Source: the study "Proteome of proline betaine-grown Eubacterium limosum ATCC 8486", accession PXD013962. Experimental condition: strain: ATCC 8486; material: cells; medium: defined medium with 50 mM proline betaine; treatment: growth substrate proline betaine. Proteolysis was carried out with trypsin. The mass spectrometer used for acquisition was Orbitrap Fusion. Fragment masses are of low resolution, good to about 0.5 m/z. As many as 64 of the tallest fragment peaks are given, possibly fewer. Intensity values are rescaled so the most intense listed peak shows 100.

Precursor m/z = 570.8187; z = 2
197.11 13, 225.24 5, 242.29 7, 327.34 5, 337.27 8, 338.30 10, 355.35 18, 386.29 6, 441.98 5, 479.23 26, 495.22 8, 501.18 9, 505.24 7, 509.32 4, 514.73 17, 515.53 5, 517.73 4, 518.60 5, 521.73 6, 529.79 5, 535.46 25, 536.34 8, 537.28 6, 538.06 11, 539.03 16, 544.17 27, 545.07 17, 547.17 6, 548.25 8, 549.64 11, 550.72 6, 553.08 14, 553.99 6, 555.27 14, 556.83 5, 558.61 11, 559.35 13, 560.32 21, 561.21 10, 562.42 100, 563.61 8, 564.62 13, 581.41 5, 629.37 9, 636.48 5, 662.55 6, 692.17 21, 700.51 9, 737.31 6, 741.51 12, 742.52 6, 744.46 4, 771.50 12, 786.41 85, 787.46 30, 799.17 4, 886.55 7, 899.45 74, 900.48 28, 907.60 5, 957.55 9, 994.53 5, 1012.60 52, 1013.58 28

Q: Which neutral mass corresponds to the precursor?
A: Computed: 1139.623 Da. Method: (m/z − 1.00728) × 2.

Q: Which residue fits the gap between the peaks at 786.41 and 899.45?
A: The gap equals 113.04 and corresponds to leucine or isoleucine (L/I), which has a residue mass of 113.08.

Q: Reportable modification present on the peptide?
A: None.

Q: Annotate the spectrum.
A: {"786.41": "y6", "899.45": "y7", "1012.60": "y8", "787.46": "y6 iso1", "1013.58": "y8 iso1", "900.48": "y7 iso1", "560.32": "y4", "355.35": "b3", "561.21": "y4 iso1", "338.30": "b3-NH3", "337.27": "b3-H2O", "242.29": "b2", "327.34": "a3", "907.60": "b7", "225.24": "b2-NH3", "581.41": "b5", "744.46": "b6"}

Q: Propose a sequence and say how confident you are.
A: KILPEYYSK (prob. 99%)

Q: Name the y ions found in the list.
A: y4, y6, y7 and y8.